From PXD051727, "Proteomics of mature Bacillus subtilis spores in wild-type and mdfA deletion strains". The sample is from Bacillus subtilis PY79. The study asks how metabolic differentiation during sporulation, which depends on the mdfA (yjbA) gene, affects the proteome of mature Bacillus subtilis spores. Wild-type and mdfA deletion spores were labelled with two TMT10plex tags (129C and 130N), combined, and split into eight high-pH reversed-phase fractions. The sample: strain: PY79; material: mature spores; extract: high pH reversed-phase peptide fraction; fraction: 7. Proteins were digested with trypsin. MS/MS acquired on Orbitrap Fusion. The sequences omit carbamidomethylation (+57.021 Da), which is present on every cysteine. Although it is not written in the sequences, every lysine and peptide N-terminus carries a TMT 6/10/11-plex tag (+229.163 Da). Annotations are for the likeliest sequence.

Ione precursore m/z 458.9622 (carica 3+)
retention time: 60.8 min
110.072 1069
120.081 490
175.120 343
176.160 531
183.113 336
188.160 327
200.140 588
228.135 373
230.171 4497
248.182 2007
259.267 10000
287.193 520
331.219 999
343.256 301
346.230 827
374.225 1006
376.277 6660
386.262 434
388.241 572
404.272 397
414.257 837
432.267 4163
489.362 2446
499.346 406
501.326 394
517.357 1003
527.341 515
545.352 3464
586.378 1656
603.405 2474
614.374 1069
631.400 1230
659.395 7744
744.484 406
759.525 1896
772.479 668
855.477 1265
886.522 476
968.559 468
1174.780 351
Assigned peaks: 376.277 (y(1) +K) | 489.362 (y(2) +I) | 603.405 (y(3) +N) | 331.219 (b(1) +T) | 432.267 (b(2) +T) | 545.352 (b(3) +L) | 659.395 (b(4) +N) | 772.479 (b(5) +I) | 886.522 (b(6) +N) | 586.378 (y(3)-NH3) | 414.257 (b(2)-H2O) | 527.341 (b(3)-H2O) | 404.272 (a(2)) | 517.357 (a(3)) | 631.400 (a(4)) | 744.484 (a(5)) | 200.140 (internal LN-CO) | 228.135 (internal LN) | 230.171 (tag ion)
ID: TTLNINIK
Match probability: 99%
Not ruled out: -
Modifications: only the fixed ones
Molecular formula: C56[13C]8H113N13[15N]2O17
Matched intensity: 62%
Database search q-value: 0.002
Source protein: Oligopeptide-binding protein OppA (oppA, P24141)
Position in protein: 40-47
Organism: Bacillus subtilis
Observed mass: 1373.865 Da
Order not shown by the fragments: none